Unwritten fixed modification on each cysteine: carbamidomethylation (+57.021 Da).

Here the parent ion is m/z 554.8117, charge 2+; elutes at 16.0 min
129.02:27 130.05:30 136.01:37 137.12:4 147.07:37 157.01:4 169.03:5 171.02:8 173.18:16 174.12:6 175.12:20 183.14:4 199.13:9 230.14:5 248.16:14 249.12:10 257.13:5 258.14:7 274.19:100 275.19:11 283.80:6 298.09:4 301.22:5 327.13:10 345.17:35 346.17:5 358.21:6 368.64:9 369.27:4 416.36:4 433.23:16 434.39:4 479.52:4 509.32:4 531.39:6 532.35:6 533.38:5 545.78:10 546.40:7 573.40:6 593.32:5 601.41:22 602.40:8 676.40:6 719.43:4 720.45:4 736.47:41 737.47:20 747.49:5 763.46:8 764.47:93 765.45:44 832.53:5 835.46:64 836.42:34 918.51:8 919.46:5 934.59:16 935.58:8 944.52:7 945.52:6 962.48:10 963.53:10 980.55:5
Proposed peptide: YLRPAYPTK - 99%
Modifications: none
Elemental formula: C53H81N13O13
Theoretical neutral mass: 1107.6077 Da
Mass error: +1.1 ppm
Explained intensity: 41%
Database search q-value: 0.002
Neutral mass: 1107.609 Da
Order not fixed by the main ion series: Y1-L2, P4-A5
Fragment matches:
ion	m/z
b(6)	764.47
b(6) M+1	765.45
y(1)	147.07
y(3)	345.17
y(1)-NH3	130.05
y(1)-H2O	129.02
b(5)	601.41
b(3)	433.23
y(2)	248.16
b(8)	962.48
y(3)-H2O	327.13
p-H2O^2	545.78
b(5) M+1	602.40
b(8)-H2O	944.52
y(6)	676.40
a(5)	573.40
y(2)-H2O	230.14
y(7)	832.53
b(3) M+1	434.39

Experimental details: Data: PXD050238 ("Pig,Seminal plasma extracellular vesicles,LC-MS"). Sample origin: Sus scrofa domesticus. Recorded for this sample: strain: Yorkshire; material: seminal plasma extracellular vesicles; extract: ultracentrifugation-isolated vesicles, urea lysis, FASP trypsin digest. Protease: trypsin. For these measurements the instrument was Orbitrap Fusion and fragmentation was done by HCD. Fragment masses are of low resolution, good to about 0.5 m/z.